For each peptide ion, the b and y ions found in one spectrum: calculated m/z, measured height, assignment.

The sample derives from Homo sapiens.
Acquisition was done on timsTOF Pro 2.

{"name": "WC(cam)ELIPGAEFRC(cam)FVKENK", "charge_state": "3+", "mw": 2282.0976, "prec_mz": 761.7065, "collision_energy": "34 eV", "mz": [261.156, 347.117, 390.198, 476.160, 518.293, 589.244, 614.319, 702.328, 760.345, 764.430, 791.396, 799.381, 847.938, 856.402, 904.480, 924.461, 969.001, 1049.016, 1069.003], "intensity": [27, 36, 37, 24, 17, 54, 37, 50, 13, 7, 100, 23, 56, 24, 31, 24, 63, 37, 28], "assignment": ["y2", "b2", "y3", "b3", "y4", "b4", "y9^2+", "b5", "b12^2+", "y6", "y13^2+", "b6", "y14^2+", "b7", "y15^2+", "y7", "y16^2+", "y17^2+", "b17^2+"]}

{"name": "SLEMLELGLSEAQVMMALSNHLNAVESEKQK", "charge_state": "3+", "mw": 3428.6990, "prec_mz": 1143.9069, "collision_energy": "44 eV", "mz": [330.166, 403.266, 461.206, 574.291, 619.341, 698.863, 703.333, 748.384, 798.921, 816.417, 834.439, 847.452, 873.439, 899.959, 965.480, 986.523, 1015.014, 1073.555, 1114.562, 1143.052, 1145.616, 1179.083, 1202.597, 1222.599, 1273.634, 1279.141, 1307.652, 1364.194, 1428.715, 1485.257, 1667.871], "intensity": [17, 81, 71, 99, 42, 66, 74, 53, 84, 73, 61, 53, 67, 61, 61, 56, 33, 27, 65, 100, 43, 90, 43, 87, 16, 17, 93, 68, 42, 74, 42], "assignment": ["b3", "y3", "b4", "b5", "y5", "y12^2+", "b6", "y6", "y14^2+", "b7", "y15^2+", "y7", "b8", "y16^2+", "y17^2+", "b9", "y18^2+", "b10", "y20^2+", "b21^2+", "y10", "y21^2+", "b11", "y22^2+", "b12", "y23^2+", "y24^2+", "y25^2+", "y26^2+", "y27^2+", "y15"]}

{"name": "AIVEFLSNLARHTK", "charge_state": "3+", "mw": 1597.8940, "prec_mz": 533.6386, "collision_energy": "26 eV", "mz": [248.160, 284.197, 413.239, 420.246, 463.762, 520.304, 541.320, 560.308, 593.838, 612.358, 658.359, 707.894, 725.442, 764.436, 839.485, 926.517, 1039.601, 1315.712], "intensity": [1, 4, 4, 4, 6, 18, 4, 4, 26, 5, 47, 100, 6, 4, 6, 10, 4, 4], "assignment": ["y2", "b3", "b4", "y7^2+", "y8^2+", "y9^2+", "y4", "b5", "y10^2+", "y5", "y11^2+", "y12^2+", "y6", "y13^2+", "y7", "y8", "y9", "y11"]}